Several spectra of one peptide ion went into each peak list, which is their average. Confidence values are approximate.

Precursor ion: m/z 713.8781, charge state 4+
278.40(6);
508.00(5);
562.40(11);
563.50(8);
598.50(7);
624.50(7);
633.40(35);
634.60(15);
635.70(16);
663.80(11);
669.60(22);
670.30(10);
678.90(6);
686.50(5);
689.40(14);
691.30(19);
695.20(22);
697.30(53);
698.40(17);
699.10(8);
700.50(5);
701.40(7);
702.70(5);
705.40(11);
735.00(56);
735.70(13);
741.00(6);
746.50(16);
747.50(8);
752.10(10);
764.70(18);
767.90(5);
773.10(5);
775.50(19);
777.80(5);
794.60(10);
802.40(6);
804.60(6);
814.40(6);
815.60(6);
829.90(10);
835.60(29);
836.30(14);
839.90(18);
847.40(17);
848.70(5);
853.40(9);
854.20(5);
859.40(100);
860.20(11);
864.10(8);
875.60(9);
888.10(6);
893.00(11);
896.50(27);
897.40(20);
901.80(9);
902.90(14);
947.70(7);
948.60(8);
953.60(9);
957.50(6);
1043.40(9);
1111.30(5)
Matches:
1. M[Oxidation]MAC[Carbamidomethyl]AVIFETRPALALITTIANVAMK | possible
2. MM[Oxidation]AC[Carbamidomethyl]AVIFETRPALALITTIANVAMK | possible
The site of the modification is ambiguous.
Protein match: Vitellogenin-2 (VTG2, P02845); Residues: 552-577
Matched peaks (first sequence): [(562.40, "y5"), (633.40, "y6"), (746.50, "y7"), (847.40, "y8"), (948.60, "y9"), (893.00, "y17^2"), (663.80, "b11^2"), (804.60, "b14^2"), (839.90, "b15^2"), (896.50, "b16^2"), (634.60, "y6 isotope"), (747.50, "y7 isotope")]

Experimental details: Sample: Gallus gallus. Which fragmentation method? CID. Expect fragment mass errors of up to 0.5 m/z.